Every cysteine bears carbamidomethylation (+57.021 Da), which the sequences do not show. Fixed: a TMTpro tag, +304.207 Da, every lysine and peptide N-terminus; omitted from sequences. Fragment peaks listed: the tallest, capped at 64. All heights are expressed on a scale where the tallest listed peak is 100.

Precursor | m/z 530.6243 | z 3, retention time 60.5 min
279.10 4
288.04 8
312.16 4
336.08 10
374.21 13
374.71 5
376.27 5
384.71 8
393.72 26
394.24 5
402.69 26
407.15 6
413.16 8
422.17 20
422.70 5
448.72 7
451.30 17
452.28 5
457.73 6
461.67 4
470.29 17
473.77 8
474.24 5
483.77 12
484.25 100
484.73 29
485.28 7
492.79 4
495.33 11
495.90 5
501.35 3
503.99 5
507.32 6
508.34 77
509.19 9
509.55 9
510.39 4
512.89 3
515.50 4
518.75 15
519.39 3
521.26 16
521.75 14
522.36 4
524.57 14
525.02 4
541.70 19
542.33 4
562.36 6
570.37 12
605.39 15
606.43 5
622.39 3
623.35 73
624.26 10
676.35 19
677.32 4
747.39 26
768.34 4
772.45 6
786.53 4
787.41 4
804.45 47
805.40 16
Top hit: AWNAGYDGK (99%)
Chemical formula: C60[13C]14H110N14[15N]4O20
Calculated mass: 1588.8495 Da
Precursor mass error: +1.0 ppm
Intensity explained: 66%
Bonds covered: 8 of 8
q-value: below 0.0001
Protein match: Peptidase S8/S53 domain-containing protein (KY5_3092, A0A291Q8I4)
Residues: 226-234
Protein's organism: Streptomyces formicae
Neutral mass: 1588.851 Da
Order not fixed by the main ion series: none
Fragment matches: 374.21 b4++; 376.27 b1; 393.72 y4++ or b5-H2O++; 402.69 b5++; 422.17 y5++; 451.30 y1; 452.28 y1 M+1; 457.73 y6++; 484.25 b6++; 508.34 y2; 509.19 y2 M+1; 524.57 precursor-H2O+++; 541.70 b7++; 562.36 b2; 570.37 b8++; 605.39 y3-H2O; 606.43 y3-H2O M+1; 623.35 y3; 624.26 y3 M+1; 676.35 b3; 677.32 b3 M+1; 747.39 b4; 804.45 b5; 805.40 b5 M+1

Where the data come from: The sample was prepared from Streptomyces formicae. The sample: material: whole-cell biomass; medium: SFM agar; time: 5 days growth. Peptides were produced with trypsin as the protease. The measurements used Orbitrap Eclipse as the mass spectrometer and CID for fragmentation. The fragment scans are low resolution (about ±0.5 m/z).